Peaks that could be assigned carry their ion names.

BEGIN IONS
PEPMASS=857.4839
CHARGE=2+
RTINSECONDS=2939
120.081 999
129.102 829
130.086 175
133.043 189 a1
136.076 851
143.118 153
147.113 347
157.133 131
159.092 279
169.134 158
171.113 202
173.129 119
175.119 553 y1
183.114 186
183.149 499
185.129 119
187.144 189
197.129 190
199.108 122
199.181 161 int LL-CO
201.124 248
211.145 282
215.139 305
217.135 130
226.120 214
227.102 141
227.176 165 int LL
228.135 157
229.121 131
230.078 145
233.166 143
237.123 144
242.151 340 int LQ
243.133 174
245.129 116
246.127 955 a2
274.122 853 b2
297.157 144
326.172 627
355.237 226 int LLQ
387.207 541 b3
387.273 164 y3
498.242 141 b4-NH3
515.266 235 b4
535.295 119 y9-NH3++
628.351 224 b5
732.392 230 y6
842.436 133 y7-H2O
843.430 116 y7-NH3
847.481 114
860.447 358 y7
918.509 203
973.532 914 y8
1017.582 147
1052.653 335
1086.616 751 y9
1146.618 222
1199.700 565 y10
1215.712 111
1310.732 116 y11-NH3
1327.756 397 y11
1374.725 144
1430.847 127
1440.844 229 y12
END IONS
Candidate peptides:
1. C(+57.02)LLQLILQTEDVIR (0.99)
Modified residues: carbamidomethylation on C1 | Monoisotopic mass: 1712.9495 Da | Explained intensity: 46% | Bond coverage: 9 of 13 | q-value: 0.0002 | Taxon: Gallus gallus | Neutral mass: 1712.953 Da | Order taken from the database: C1-L2, T9-D11, V12-I13

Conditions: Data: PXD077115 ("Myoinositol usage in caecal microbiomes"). Species of origin: Gallus gallus. Conditions of this sample: material: enrichment culture cell pellet from caecal digesta; treatment: 13C-labelled myo-inositol, 1 mM; dose: 1 mM; time: 8 hour incubation; medium: anaerobic minimal medium, 39 °C. For digestion, trypsin was used. Instrument and fragmentation method: Q Exactive HF, HCD.